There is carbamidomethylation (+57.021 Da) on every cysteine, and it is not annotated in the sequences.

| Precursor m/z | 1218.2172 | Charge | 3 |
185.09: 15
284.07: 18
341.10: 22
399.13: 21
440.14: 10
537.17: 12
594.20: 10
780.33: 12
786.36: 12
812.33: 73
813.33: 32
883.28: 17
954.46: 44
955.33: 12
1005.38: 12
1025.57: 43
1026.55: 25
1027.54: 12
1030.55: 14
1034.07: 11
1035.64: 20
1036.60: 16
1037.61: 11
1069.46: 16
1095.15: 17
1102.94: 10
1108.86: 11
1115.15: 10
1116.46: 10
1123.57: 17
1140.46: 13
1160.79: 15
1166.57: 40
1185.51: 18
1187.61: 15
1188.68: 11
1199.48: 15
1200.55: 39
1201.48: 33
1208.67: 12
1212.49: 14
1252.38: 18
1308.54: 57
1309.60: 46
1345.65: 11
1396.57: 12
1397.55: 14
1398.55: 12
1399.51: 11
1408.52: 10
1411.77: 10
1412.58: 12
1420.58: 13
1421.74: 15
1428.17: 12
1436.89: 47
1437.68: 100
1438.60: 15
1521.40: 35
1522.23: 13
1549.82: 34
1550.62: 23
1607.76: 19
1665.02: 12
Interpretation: no reliable match
Precursor neutral mass: 3651.630 Da

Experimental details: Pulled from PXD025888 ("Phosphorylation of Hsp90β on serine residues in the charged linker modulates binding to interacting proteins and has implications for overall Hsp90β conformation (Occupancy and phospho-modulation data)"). This sample is of Homo sapiens origin. Instrument = Orbitrap Fusion. Fragment masses are of low resolution, good to about 0.5 m/z.